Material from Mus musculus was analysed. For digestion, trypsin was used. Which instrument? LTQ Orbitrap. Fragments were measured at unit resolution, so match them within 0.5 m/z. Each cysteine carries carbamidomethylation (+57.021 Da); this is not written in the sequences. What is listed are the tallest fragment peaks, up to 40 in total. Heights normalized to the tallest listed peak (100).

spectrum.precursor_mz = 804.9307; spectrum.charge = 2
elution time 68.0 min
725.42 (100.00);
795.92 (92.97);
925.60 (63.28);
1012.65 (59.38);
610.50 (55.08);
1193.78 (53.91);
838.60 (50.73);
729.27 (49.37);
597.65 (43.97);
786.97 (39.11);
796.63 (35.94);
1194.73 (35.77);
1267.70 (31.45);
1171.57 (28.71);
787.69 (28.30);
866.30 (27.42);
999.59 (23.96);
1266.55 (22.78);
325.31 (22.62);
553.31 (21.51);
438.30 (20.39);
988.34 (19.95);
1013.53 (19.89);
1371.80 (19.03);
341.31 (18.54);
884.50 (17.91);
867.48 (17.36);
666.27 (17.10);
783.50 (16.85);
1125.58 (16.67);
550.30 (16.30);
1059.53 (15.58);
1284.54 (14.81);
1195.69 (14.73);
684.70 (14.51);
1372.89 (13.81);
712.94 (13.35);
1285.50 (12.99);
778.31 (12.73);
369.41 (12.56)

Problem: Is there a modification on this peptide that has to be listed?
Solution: Reportable modification: yes; a heavy SILAC label on R16.

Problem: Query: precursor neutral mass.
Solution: M = (m/z − 1.00728) × 2 = 1607.847 Da.

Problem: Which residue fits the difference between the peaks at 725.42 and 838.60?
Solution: The gap amounts to 113.18; the matching residue is leucine or isoleucine (L/I) at residue mass 113.08.

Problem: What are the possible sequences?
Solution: LAVEALSSLDGDLSGR[Label:13C(6)]
Probability correct: 0.99
Lower-ranked matches: none in contention

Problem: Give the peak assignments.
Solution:
m/z 725.42: y7
m/z 795.92: precursor-H2O²⁺
m/z 925.60: y9
m/z 1012.65: y10
m/z 610.50: y6
m/z 838.60: y8
m/z 597.65: b6
m/z 1171.57: b12
m/z 999.59: b10
m/z 325.31: y3
m/z 553.31: y5
m/z 438.30: y4
m/z 1013.53: y10 iso1
m/z 1371.80: b14
m/z 884.50: b9
m/z 1125.58: y11
m/z 1284.54: b13
m/z 684.70: b7
m/z 1372.89: b14 iso1
m/z 712.94: y14²⁺
m/z 1285.50: b13 iso1

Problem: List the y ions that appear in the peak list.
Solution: y3, y4, y5, y6, y7, y8, y9, y10, y11 and y14.

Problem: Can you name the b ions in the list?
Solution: b6, b7, b9, b10, b12, b13 and b14.

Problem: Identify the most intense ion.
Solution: Ion y7 is the peak at m/z 725.42: the last 7 residues (DGDLSGR), charge 1+.

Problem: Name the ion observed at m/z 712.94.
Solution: That peak, m/z 712.94, is y14²⁺: the last 14 residues (VEALSSLDGDLSGR), charge 2+.